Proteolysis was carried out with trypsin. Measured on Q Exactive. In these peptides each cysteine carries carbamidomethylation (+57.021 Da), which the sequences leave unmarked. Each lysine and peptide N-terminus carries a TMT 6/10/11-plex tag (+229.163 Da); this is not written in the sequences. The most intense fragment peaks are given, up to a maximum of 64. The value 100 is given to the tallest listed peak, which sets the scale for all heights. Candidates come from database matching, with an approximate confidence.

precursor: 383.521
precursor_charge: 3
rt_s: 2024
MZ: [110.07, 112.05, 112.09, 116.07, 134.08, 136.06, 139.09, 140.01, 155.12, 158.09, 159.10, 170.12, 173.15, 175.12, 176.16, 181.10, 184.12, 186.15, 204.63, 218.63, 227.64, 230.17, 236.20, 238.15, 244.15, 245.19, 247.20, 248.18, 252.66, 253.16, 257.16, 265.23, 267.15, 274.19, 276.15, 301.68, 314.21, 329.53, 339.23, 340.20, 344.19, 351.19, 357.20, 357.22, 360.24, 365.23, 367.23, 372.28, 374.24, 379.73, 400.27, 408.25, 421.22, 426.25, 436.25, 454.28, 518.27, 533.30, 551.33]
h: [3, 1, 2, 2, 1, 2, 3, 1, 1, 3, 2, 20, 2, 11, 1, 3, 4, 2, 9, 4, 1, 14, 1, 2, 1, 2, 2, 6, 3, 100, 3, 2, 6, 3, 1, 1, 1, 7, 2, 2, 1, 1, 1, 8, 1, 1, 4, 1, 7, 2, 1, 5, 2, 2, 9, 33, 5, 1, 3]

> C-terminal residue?
Residue: arginine (R).

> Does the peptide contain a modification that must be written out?
Yes, the peptide carries phosphorylation on S2 and oxidation on M5.

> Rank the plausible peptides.
HS[+79.9663]PPM[+15.9949]VR (99%)

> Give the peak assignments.
- y4-CH4SO, 454.28
- tag ion, 230.17
- y1, 175.12
- b2-H3PO4, 436.25
- y3-CH4SO, 357.22
- b3-H3PO4++, 267.15
- y4, 518.27
- b1++, 184.12
- b1, 367.23
- b2-H3PO4++, 218.63
- y1-NH3, 158.09
- y2, 274.19
- imm. H, 110.07
- y5-CH4SO, 551.33
- y2-NH3, 257.16
- imm. R-NH3, 112.09
- a1, 339.23
- y3, 421.22
- b3-H3PO4, 533.30

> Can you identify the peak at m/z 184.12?
That peak, m/z 184.12, is b1++: the first residue (H), charge 2+.

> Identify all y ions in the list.
y1, y2, y3 and y4.